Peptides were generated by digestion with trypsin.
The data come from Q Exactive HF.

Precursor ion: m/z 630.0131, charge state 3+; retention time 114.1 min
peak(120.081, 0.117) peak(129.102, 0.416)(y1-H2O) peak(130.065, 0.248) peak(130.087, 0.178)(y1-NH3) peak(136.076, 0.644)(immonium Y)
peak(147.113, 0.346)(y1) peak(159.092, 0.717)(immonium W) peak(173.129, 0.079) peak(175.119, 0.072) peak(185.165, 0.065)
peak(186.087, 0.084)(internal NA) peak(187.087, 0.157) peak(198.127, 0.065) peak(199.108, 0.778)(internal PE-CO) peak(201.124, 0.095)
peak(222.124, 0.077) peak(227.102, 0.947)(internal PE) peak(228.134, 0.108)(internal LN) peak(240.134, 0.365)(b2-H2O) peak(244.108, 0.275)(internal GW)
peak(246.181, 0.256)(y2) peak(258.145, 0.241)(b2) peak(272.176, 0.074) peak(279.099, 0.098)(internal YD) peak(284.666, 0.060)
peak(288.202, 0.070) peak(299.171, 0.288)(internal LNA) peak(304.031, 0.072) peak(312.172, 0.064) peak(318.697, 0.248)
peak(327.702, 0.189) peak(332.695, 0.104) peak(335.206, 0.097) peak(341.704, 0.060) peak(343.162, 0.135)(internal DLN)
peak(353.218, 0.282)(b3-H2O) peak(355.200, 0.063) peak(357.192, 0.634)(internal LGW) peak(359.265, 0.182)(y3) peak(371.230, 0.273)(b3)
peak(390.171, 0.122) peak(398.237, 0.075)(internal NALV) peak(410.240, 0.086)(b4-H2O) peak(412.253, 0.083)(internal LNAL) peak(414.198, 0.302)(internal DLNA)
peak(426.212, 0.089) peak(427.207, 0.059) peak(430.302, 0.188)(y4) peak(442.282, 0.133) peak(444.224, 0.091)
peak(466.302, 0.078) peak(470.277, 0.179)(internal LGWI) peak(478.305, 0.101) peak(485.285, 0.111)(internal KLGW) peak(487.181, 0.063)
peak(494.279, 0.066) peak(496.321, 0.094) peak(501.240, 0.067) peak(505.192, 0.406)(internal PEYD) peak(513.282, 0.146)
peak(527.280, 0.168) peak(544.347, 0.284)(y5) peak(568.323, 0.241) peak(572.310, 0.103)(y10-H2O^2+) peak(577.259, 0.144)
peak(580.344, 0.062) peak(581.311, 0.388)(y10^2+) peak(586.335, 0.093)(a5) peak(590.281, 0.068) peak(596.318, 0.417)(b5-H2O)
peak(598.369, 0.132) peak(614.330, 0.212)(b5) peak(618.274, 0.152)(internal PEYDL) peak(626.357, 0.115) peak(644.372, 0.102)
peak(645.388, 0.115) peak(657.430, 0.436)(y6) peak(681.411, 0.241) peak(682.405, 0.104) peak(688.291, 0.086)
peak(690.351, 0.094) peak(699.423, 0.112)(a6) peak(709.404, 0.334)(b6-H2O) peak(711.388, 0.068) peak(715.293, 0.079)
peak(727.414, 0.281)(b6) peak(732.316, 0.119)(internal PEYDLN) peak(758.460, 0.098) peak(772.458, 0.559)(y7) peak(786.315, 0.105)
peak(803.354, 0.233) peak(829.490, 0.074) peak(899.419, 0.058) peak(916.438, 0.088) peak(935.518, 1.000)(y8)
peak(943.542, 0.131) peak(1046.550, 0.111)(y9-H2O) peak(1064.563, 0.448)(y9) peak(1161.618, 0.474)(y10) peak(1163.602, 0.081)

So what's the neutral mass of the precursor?
Using (m/z − 1.00728) × 3, the mass is 1887.017 Da.

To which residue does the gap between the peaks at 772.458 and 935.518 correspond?
The interval measures 163.060 and matches tyrosine (Y), residue mass 163.063.

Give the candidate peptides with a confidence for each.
{"EKLGWIPEYDLNALVK": "very strong, 99%"}

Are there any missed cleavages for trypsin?
Missed cleavages: 1; C-terminal to K2.

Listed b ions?
b2, b3, b5 and b6.

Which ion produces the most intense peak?
The ion observed at m/z 935.518 is y8. It represents the last 8 residues (YDLNALVK), charge 1+.

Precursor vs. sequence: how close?
Calculation gives m/z 630.0120, hence an error of +1.7 ppm.